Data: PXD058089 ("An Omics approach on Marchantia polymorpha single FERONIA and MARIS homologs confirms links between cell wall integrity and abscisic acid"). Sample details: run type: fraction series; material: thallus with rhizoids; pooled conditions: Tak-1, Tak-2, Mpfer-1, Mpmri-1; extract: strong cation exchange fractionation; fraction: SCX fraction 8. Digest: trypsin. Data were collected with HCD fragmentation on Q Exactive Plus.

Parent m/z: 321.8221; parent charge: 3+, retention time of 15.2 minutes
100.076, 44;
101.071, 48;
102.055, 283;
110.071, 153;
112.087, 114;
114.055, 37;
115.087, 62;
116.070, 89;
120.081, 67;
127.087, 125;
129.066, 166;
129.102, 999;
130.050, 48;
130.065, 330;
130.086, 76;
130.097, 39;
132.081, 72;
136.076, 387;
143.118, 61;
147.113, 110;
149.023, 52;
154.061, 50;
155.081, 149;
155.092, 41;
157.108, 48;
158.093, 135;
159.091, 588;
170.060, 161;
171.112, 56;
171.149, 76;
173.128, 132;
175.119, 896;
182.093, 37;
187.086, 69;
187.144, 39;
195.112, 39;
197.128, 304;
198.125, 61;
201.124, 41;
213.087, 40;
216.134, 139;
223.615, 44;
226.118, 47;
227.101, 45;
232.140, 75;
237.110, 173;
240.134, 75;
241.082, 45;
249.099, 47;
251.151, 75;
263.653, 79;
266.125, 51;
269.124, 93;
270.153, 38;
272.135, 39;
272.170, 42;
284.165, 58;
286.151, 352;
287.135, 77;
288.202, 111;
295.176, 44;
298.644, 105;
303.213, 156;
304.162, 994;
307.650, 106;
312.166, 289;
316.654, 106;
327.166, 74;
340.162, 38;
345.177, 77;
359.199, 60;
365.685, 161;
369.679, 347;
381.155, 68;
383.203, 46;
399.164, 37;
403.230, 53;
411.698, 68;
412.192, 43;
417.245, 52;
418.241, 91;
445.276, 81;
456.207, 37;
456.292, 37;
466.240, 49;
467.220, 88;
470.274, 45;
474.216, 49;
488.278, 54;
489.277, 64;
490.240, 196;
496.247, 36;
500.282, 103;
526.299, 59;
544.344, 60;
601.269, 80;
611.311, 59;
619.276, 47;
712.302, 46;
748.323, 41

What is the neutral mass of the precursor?
The expression (m/z − 1.00728) × 3 evaluates to 962.444 Da.

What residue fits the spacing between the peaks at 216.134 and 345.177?
The gap comes to 129.043. The residue that fits is glutamate (E), residue mass 129.043.

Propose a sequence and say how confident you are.
SKEEWER (very high)

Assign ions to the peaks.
{"102.055": "immonium E", "112.087": "immonium R-NH3", "157.108": "y1-H2O", "158.093": "y1-NH3", "159.091": "immonium W", "175.119": "y1", "198.125": "b2-H2O", "216.134": "b2", "237.110": "y3-NH3 2+", "286.151": "y2-H2O", "287.135": "y2-NH3", "304.162": "y2", "327.166": "b3-H2O", "345.177": "b3", "456.207": "b4-H2O", "474.216": "b4", "490.240": "y3", "601.269": "y4-H2O", "619.276": "y4", "748.323": "y5"}

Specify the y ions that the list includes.
y1, y2, y3, y4 and y5.

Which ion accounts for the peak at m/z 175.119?
The annotation at m/z 175.119 is y1, which stands for the last residue (R), charge 1+.